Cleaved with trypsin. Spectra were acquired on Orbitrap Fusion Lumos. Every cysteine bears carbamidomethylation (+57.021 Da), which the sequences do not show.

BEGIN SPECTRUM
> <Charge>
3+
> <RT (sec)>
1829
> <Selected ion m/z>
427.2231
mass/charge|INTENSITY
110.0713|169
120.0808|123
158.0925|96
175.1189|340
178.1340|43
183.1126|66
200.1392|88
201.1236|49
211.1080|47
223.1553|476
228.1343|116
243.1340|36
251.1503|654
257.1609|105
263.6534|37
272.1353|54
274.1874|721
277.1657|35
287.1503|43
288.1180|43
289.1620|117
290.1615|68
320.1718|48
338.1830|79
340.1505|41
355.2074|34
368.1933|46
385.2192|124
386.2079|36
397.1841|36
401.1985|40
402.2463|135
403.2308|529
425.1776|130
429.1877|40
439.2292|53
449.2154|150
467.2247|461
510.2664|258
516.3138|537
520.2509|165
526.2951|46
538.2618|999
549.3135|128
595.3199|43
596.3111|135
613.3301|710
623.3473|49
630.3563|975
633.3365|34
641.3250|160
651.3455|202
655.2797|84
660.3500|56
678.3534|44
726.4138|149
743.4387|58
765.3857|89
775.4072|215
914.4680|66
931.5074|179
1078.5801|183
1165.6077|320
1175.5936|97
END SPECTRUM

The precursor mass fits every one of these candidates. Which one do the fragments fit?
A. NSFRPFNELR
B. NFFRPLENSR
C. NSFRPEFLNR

Option C, NSFRPEFLNR.

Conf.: 99%
What each peak is:
120.0808 → imm F
158.0925 → y1-NH3
175.1189 → y1
272.1353 → y2-NH3
289.1620 → y2
385.2192 → y3-NH3
402.2463 → y3
549.3135 → y4
660.3500 → y5-H2O
678.3534 → y5
775.4072 → y6
931.5074 → y7
1078.5801 → y8
1165.6077 → y9
Probable second peptide in the scan: HISEALNLEVR (3+, m/z 427.57): b2 251.1503, y2 274.1874, b3 338.1830, y3 403.2308, b4 467.2247, y4 516.3138, b5 538.2618, y5 630.3563, b6 651.3455, y6 743.4387, b7 765.3857